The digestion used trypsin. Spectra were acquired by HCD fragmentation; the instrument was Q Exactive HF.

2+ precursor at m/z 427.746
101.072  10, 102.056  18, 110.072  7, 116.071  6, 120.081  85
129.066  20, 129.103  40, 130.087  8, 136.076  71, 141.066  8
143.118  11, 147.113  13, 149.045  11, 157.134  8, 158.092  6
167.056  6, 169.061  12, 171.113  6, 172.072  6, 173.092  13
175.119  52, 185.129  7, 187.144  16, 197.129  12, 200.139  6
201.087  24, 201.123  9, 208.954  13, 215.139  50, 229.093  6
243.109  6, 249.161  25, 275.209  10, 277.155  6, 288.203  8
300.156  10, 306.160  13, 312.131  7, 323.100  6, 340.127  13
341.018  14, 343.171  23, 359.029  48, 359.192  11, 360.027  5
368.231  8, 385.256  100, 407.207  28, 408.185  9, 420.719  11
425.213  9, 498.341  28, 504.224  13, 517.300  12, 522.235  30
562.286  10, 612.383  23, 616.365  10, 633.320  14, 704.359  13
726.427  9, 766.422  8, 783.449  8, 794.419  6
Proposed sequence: AGNNLPIR
Est. probability: 0.99
Molecular formula: C36H63N13O11
Precursor neutral mass: 853.477 Da
Residues whose order the peaks leave open: none
Fragment matches:
101.072  10 (a2), 102.056  18 (?), 110.072  7 (?), 116.071  6 (?), 120.081  85 (?)
129.066  20 (b2), 129.103  40 (?), 130.087  8 (?), 136.076  71 (?), 141.066  8 (?)
143.118  11 (?), 147.113  13 (?), 149.045  11 (?), 157.134  8 (?), 158.092  6 (y1-NH3)
167.056  6 (?), 169.061  12 (?), 171.113  6 (?), 172.072  6 (?), 173.092  13 (?)
175.119  52 (y1), 185.129  7 (?), 187.144  16 (?), 197.129  12 (?), 200.139  6 (?)
201.087  24 (?), 201.123  9 (?), 208.954  13 (?), 215.139  50 (?), 229.093  6 (?)
243.109  6 (b3), 249.161  25 (?), 275.209  10 (?), 277.155  6 (?), 288.203  8 (y2)
300.156  10 (?), 306.160  13 (?), 312.131  7 (?), 323.100  6 (?), 340.127  13 (b4-NH3)
341.018  14 (?), 343.171  23 (?), 359.029  48 (?), 359.192  11 (?), 360.027  5 (?)
368.231  8 (y3-NH3), 385.256  100 (y3), 407.207  28 (?), 408.185  9 (?), 420.719  11 (?)
425.213  9 (?), 498.341  28 (y4), 504.224  13 (?), 517.300  12 (?), 522.235  30 (?)
562.286  10 (?), 612.383  23 (y5), 616.365  10 (?), 633.320  14 (?), 704.359  13 (?)
726.427  9 (y6), 766.422  8 (y7-NH3), 783.449  8 (y7), 794.419  6 (?)